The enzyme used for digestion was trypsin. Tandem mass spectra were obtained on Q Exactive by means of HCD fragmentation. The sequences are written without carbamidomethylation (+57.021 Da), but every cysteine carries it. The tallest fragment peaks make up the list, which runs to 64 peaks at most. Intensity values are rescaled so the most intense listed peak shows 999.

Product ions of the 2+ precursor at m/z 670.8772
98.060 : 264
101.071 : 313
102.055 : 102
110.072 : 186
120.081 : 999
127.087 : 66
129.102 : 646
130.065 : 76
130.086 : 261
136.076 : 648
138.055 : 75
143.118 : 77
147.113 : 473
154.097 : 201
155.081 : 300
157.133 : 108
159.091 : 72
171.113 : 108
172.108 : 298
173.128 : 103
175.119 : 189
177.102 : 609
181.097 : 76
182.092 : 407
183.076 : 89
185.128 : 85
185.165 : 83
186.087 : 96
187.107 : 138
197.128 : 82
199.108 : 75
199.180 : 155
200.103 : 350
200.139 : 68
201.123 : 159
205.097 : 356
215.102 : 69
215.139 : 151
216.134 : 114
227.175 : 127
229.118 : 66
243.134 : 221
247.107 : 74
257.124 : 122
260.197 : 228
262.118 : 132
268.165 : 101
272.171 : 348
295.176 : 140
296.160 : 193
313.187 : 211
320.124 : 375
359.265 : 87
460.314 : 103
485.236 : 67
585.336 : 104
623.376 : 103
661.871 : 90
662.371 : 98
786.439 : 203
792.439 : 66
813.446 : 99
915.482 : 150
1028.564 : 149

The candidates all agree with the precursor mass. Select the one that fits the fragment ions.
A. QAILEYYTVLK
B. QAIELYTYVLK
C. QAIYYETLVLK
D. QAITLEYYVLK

A, namely QAILEYYTVLK. Count the b and y ions that match: 10 for A, 8 for B, 6 for C and 6 for D.

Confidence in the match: 0.99
Marked peaks:
- 101.07: a1
- 102.06: Imm-E
- 129.10: y1-H2O
- 130.09: y1-NH3
- 136.08: Imm-Y
- 147.11: y1
- 172.11: a2
- 182.09: b2-H2O
- 183.08: b2-NH3
- 200.10: b2
- 260.20: y2
- 295.18: b3-H2O
- 296.16: b3-NH3
- 313.19: b3
- 359.27: y3
- 460.31: y4
- 623.38: y5
- 661.87: p-H2O^2
- 662.37: p-H2O^2 iso1
- 786.44: y6
- 915.48: y7
- 1028.56: y8